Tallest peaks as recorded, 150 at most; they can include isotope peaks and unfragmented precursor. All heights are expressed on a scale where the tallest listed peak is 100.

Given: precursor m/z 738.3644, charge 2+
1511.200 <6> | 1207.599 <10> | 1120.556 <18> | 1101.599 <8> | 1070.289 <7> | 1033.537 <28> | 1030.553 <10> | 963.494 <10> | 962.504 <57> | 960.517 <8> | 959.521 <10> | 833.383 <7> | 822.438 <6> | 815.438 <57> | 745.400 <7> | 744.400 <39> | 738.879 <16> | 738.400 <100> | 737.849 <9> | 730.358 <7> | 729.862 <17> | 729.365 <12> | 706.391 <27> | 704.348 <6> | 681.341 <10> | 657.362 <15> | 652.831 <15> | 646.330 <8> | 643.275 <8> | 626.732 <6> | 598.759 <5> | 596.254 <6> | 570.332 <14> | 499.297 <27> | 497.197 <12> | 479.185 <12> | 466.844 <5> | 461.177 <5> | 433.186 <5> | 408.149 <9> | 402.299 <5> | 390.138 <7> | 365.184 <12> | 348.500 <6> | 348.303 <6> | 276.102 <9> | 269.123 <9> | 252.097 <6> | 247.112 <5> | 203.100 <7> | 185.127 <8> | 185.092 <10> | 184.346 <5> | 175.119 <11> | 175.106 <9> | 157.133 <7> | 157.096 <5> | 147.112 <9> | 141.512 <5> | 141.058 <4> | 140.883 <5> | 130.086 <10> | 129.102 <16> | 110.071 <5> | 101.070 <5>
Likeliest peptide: NGPSSAFASSAPGAVR - 0.99
Modifications: none
Matched intensity: 47%
Cleavages seen: 12 of 15
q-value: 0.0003
Neutral mass: 1474.714 Da
Identified fragments:
175.119 → y1
499.297 → y5
570.332 → y6
657.362 → y7
744.400 → y8
815.438 → y9
962.504 → y10
1033.537 → y11
1120.556 → y12
1207.599 → y13
652.831 → y14^2
681.341 → y15^2
269.123 → b3
252.097 → b3-NH3
497.197 → b6-NH3
643.275 → b7-H2O
729.365 → prec-H2O^2
729.862 → prec-NH3^2
157.096 → internal PS-CO
185.092 → internal PS
730.358 → prec-NH3^2 isotope
745.400 → y8 isotope

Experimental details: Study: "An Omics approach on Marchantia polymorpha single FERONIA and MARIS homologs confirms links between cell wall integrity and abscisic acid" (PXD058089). Sample source (organism): Marchantia polymorpha. Sample conditions: run type: fraction series; material: thallus with rhizoids; pooled conditions: Tak-1, Tak-2, Mpfer-1, Mpmri-1; extract: strong cation exchange fractionation; fraction: SCX fraction 6. The digesting enzyme was trypsin. Instrument = Q Exactive Plus; fragmentation = HCD.